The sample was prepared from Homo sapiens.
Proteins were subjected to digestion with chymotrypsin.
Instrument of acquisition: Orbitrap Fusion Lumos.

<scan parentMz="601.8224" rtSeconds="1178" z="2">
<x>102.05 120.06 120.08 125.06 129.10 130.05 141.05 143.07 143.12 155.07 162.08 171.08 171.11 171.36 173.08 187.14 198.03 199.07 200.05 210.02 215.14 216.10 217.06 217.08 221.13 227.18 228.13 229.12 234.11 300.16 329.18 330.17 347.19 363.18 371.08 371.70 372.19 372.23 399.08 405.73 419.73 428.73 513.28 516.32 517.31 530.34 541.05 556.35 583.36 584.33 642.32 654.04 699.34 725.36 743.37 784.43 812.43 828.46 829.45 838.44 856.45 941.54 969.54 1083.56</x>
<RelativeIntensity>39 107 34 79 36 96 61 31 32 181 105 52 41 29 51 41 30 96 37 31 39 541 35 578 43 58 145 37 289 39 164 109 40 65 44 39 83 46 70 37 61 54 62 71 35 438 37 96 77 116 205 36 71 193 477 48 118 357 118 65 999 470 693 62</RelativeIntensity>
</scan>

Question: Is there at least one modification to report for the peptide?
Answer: No, none.

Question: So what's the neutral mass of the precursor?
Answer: Multiplying (m/z − 1.00728) by 2 gives a neutral mass of 1201.630 Da.

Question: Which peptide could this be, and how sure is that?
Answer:
1. ERNIETIINT (confidence 99%)

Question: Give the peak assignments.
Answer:
* 102.05 = a1
* 120.06 = y1
* 187.14 = int(TI-28)
* 215.14 = int(TI)
* 216.10 = y2-18
* 217.08 = y2-17
* 227.18 = int(II)
* 228.13 = int(NI)
* 234.11 = y2
* 329.18 = y3-18
* 330.17 = y3-17
* 347.19 = y3
* 363.18 = b6-18^2+
* 372.19 = b6^2+
* 419.73 = b7-18^2+
* 428.73 = b7^2+
* 513.28 = b4
* 642.32 = b5
* 725.36 = b6-18
* 743.37 = b6
* 828.46 = a7
* 838.44 = b7-18
* 856.45 = b7
* 941.54 = a8
* 969.54 = b8